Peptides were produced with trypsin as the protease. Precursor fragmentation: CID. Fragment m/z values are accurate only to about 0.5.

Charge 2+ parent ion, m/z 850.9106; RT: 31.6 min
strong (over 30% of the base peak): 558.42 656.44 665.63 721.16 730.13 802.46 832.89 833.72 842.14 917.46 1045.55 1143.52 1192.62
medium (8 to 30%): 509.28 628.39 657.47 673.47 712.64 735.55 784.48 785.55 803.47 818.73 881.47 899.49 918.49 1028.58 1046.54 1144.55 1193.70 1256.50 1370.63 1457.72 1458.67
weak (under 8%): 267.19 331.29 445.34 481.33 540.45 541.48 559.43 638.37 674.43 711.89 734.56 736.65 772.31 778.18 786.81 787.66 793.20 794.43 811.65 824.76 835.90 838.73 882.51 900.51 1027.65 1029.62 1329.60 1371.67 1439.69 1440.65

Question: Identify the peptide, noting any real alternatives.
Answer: LEEHFKDEDLNSPK - very strong, 99%

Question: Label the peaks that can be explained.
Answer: 331.29 y3; 445.34 y4; 481.33 a4; 509.28 b4; 540.45 y5-H2O; 558.42 y5; 559.43 y5 13C; 628.39 a5; 638.37 b5-H2O; 656.44 b5; 657.47 b5 13C; 665.63 y11^2; 673.47 y6; 674.43 y6 13C; 730.13 y12^2; 784.48 b6; 785.55 b6 13C; 794.43 y13^2; 802.46 y7; 803.47 y7 13C; 842.14 parent-H2O^2; 881.47 b7-H2O; 899.49 b7; 917.46 y8; 918.49 y8 13C; 1027.65 y9-H2O; 1028.58 b8; 1029.62 b8 13C; 1045.55 y9; 1046.54 y9 13C; 1143.52 b9; 1144.55 b9 13C; 1192.62 y10; 1193.70 y10 13C; 1256.50 b10; 1329.60 y11; 1370.63 b11; 1371.67 b11 13C; 1439.69 b12-H2O; 1457.72 b12

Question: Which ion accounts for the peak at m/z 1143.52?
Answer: The signal at m/z 1143.52 corresponds to b9, namely the first 9 residues (LEEHFKDED), charge 1+.

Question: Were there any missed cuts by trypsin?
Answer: 1; cleavage was missed after K6.

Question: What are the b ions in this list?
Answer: b4, b5, b6, b7, b8, b9, b10, b11 and b12.